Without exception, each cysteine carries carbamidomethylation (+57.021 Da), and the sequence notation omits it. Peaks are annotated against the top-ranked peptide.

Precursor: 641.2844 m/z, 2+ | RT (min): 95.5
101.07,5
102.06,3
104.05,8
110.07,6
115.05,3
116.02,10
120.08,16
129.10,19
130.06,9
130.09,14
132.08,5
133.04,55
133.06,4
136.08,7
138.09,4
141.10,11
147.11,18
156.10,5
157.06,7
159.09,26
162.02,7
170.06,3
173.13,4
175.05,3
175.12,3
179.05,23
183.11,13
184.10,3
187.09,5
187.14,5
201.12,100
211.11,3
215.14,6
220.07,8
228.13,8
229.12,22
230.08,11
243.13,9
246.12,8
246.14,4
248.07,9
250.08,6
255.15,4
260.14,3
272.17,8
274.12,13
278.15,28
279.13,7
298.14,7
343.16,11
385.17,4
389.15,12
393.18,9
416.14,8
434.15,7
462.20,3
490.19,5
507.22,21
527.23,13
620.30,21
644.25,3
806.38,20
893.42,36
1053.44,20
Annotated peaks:
104.05: immonium M
129.10: y1-H2O
130.09: y1-NH3
133.04: immonium C(cam)
147.11: y1
159.09: immonium W
201.12: a2
211.11: b2-H2O
220.07: int CS-CO
228.13: int IN
229.12: b2
230.08: int ND
246.12: int SW-CO
248.07: int CS
260.14: y2-H2O
274.12: int SW
278.15: y2
343.16: int IND
389.15: b3
393.18: y3
416.14: int CSW-H2O
434.15: int CSW
490.19: y4-NH3
507.22: y4
527.23: y8²⁺
620.30: y5
644.25: b5-H2O
806.38: y6
893.42: y7
1053.44: y8
Candidates, best first: {"DLCSWINDMK": "99%"}
PTMs: only the fixed ones | Chemical formula: C54H84N14O18S2 | Error: +1.0 ppm | Cleavages seen: 8 of 9 | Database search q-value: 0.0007 | From protein: BMA-SPC-1 (Bma-spc-1, A0A0H5S2L4) | Position in protein: 389-398 | Species: Brugia malayi | Neutral mass: 1280.554 Da

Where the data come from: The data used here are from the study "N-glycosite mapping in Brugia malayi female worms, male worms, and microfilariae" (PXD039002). Material from Brugia malayi was analysed. Recorded for this sample: material: microfilariae; time: microfilariae; treatment: PNGase F deglycosylation in 18O water; extract: total tryptic peptides (no enrichment). The proteins underwent trypsin digestion. Instrument and fragmentation method: Q Exactive, HCD.